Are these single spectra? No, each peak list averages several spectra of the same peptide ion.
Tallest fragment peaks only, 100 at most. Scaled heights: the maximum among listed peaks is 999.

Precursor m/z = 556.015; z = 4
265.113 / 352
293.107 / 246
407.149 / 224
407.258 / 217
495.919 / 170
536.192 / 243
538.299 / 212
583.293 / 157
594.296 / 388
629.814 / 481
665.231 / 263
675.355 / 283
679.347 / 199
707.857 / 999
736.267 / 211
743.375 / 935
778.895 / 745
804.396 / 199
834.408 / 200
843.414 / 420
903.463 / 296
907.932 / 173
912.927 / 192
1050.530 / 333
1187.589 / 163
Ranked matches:
* YENEEAAGVAHFVEHMLFK (secure)
Chemical formula: C101H145N25O30S
Monoisotopic mass: 2220.0310 Da
Explained intensity: 96%
Bond coverage: 15 of 18
Order taken from the database: Y1-E2, L17-K19
Assignments: 265.113 a2, 293.107 b2, 407.149 b3, 407.258 y3, 495.919 y13^3+, 536.192 b4, 538.299 y4, 594.296 y9^2+, 629.814 y10^2+, 665.231 b5, 675.355 y5, 679.347 y11^2+, 707.857 y12^2+, 736.267 b6, 743.375 y13^2+, 778.895 y14^2+, 804.396 y6, 834.408 y15-H2O^2+, 843.414 y15^2+, 903.463 y7, 907.932 y16^2+, 1050.530 y8, 1187.589 y9

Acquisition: Taxon: Zea mays. Fragmentation type: CID.